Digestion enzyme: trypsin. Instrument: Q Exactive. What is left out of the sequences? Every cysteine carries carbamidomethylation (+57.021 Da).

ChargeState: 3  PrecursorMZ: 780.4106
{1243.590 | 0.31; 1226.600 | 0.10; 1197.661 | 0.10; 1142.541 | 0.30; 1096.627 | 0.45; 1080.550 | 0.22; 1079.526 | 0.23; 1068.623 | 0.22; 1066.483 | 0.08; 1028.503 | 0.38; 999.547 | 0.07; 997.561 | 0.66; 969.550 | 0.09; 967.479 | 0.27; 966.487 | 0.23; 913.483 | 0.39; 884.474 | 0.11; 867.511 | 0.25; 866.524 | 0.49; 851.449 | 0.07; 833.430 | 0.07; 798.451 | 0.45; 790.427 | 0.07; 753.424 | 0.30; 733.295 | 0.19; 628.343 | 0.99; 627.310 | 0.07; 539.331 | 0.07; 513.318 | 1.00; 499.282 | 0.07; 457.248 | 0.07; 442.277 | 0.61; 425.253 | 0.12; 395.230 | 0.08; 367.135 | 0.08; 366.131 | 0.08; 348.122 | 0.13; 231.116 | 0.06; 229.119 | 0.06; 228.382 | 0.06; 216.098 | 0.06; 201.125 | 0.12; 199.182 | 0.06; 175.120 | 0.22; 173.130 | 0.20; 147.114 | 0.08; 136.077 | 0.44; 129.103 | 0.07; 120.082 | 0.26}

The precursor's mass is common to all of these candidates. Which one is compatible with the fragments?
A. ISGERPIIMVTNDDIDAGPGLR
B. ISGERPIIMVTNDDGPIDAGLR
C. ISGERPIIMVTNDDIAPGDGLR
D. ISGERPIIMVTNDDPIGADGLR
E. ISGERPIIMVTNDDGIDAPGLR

E.

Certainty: almost certain, 99%
Matched peaks: 513.318 y_5; 628.343 y_6; 997.561 b_9; 442.277 y_4; 866.524 b_8; 798.451 y_8; 1096.627 b_10; 913.483 y_9; 1028.503 y_10; 1243.590 y_12; 753.424 b_7; 1142.541 y_11; 1068.623 a_10; 175.120 y_1; 173.130 a_2; 201.125 b_2; 425.253 y_4-NH3; 1197.661 b_11; 499.282 b_9++; 457.248 y_9++; 216.098 internal TN; 229.119 internal ID; 231.116 internal MV